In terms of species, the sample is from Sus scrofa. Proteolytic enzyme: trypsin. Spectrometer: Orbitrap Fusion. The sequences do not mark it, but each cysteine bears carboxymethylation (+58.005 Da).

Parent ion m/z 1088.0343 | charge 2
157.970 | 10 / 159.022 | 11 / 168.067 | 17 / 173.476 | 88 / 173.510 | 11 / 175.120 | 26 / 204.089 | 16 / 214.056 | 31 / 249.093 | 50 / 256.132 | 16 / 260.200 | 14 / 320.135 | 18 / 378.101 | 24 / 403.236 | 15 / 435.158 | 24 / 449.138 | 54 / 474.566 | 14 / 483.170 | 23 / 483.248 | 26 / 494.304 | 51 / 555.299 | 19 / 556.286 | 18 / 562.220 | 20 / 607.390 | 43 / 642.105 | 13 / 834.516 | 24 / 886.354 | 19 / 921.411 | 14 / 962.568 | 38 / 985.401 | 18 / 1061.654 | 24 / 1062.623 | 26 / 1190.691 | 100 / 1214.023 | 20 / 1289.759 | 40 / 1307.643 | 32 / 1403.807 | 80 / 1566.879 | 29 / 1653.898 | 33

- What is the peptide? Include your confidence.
  TM[Oxidation]ADSSYNVEVQNILSFLK
Assignment confidence: confident, 99%

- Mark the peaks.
  249.093 → b2+
256.132 → b3-CH4SO+
260.200 → y2+
320.135 → b3+
435.158 → b4+
494.304 → y4+
607.390 → y5+
834.516 → y7+
921.411 → b9-CH4SO+
962.568 → y8+
985.401 → b9+
1061.654 → y9+
1190.691 → y10+
1289.759 → y11+
1403.807 → y12+
1566.879 → y13+
1653.898 → y14+

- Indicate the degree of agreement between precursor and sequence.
  m/z (calc) = 1088.0355; error = -1.1 ppm.